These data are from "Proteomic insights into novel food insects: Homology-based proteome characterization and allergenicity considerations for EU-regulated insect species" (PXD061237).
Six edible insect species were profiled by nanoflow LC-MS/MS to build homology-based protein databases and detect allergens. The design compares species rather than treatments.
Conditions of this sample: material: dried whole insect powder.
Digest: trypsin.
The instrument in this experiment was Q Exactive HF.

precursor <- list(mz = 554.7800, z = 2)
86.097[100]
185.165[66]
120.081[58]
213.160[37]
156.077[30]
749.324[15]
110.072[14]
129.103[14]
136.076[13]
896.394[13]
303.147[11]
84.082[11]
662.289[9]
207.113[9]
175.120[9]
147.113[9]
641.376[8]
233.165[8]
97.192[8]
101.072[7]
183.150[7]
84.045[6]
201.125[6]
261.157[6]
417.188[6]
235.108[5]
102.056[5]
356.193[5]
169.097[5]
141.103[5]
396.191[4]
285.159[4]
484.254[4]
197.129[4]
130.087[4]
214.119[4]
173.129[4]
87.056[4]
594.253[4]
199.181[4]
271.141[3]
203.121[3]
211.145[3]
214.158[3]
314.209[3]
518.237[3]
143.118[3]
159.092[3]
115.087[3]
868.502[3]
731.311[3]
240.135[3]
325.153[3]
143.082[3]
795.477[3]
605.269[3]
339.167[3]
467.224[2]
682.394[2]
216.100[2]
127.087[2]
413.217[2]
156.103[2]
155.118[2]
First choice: VLFSGSTNFH
Match probability: 0.99
Mods: none
Calculated mass: 1107.5349 Da
Error: +9.5 ppm
Bonds covered: 8 of 9
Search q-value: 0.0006
Observed mass: 1107.545 Da
Specificity: one end was not made by the enzyme
Peak identities:
86.097 → immonium L/I
185.165 → a2
120.081 → immonium F
213.160 → b2
156.077 → y1
749.324 → y7
110.072 → immonium H
896.394 → y8
303.147 → y2
662.289 → y6
207.113 → FS-CO internal
417.188 → y3
235.108 → FS internal
87.056 → immonium N
518.237 → y4
731.311 → y7-H2O
605.269 → y5
216.100 → TN internal